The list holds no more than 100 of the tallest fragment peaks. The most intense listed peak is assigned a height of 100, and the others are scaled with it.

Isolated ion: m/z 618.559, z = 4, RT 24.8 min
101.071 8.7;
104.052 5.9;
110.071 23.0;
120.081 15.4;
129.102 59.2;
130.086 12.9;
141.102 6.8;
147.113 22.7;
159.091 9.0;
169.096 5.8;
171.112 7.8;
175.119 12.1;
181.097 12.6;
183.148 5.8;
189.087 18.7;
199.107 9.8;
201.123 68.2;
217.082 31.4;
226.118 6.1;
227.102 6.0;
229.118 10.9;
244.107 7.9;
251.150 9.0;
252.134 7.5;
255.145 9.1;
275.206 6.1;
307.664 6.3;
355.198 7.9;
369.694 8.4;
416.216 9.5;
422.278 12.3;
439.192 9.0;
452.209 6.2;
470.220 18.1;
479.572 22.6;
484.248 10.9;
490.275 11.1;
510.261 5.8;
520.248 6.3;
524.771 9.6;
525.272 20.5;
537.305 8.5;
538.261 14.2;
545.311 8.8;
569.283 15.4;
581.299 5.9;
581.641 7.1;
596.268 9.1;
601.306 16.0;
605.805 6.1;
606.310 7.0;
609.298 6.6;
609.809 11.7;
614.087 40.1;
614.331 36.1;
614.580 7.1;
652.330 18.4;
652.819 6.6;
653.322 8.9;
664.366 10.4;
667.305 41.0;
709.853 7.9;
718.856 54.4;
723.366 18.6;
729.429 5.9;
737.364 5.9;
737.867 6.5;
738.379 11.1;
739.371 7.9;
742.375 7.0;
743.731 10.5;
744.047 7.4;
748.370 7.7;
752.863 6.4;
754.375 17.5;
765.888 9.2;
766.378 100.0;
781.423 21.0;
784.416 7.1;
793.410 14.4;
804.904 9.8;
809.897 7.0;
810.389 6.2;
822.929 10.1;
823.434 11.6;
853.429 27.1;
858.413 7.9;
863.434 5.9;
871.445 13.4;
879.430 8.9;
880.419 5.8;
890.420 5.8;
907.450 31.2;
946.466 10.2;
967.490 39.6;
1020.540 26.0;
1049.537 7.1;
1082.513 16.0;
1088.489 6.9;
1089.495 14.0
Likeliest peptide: DIETHAVPTAPEKDPFADDFKK (near certain)
Modified residues: none | Calculated mass: 2470.2016 Da | Bonds covered: 16 of 21 | Source protein: Uncharacterized protein (Amuc_1385, B2UKT6) | Species: Akkermansia muciniphila | Order not fixed by the main ion series: D1-I2, E3-H5, P11-E12, P15-F16
Identified fragments: 766.378 = b7; 201.123 = a2; 129.102 = y1-H2O; 718.856 = y12(2+); 667.305 = b6; 967.490 = y8; 853.429 = y15(2+); 110.071 = H immonium; 147.113 = y1; 479.572 = y12(3+); 723.366 = y6; 652.330 = y5; 754.375 = y13(2+); 1082.513 = y9; 569.283 = y15(3+); 120.081 = F immonium; 130.086 = y1-NH3; 181.097 = internal PT-H2O; 422.278 = y3; 738.379 = a7; 229.118 = b2; 484.248 = y8(2+); 946.466 = b9-H2O; 199.107 = internal PT; 804.904 = y14(2+); 596.268 = b5; 439.192 = internal ETHA; 537.305 = y4; 355.198 = internal PEK; 709.853 = y12-H2O(2+); 171.112 = internal AV; 748.370 = y20(3+); 606.310 = y10(2+) 13C; 141.102 = internal AP-CO; 752.863 = b14(2+); 275.206 = y2; 605.805 = y10(2+); 227.102 = internal PE; 863.434 = b8; 169.096 = internal AP

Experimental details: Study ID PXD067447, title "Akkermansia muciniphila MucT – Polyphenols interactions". The sample material stems from Akkermansia muciniphila ATCC BAA-835. Conditions of this sample: strain: MucT (ATCC BAA-835); material: cells; medium: basal medium; treatment: vehicle control; time: 12 h. Digestion: trypsin. Precursors were fragmented using HCD; instrument: Orbitrap Exploris 480.